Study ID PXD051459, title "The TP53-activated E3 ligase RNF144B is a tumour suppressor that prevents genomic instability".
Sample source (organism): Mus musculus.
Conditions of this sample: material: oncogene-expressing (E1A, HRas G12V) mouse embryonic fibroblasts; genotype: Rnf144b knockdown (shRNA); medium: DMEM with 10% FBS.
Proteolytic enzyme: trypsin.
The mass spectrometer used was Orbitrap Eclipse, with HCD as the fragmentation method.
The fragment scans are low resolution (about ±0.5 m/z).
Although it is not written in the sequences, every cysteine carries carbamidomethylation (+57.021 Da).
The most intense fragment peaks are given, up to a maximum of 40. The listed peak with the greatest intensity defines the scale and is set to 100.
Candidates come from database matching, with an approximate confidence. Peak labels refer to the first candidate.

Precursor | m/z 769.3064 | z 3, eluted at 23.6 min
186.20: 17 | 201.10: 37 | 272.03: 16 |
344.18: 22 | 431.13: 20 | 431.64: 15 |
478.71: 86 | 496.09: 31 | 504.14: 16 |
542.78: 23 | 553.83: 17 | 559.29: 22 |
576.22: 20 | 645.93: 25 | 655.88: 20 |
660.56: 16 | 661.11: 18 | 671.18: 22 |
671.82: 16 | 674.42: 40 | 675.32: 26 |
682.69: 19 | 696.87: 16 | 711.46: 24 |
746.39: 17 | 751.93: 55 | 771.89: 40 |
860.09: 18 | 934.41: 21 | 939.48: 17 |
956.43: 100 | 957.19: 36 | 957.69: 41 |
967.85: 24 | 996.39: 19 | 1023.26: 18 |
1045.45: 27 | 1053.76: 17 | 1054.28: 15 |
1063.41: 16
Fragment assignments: b2 at 201.10; y3 at 431.13; y8++ at 478.71; y5 at 674.42; y16++ or y8-NH3 at 939.48; y8 at 956.43; y18++ at 1053.76
Match: AEPMDTDDNSNCPGQNEQQR
Match confidence: 90%
Theoretical neutral mass: 2304.8972 Da | Share of listed intensity explained: 30% | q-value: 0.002 | Source protein: Mediator of RNA polymerase II transcription subunit 7 (Med7, Q9CZB6) | Neutral mass: 2304.897 Da | Order not shown by the fragments: A1-E2, P3-C12, P13-Q15, N16-E17, Q18-R20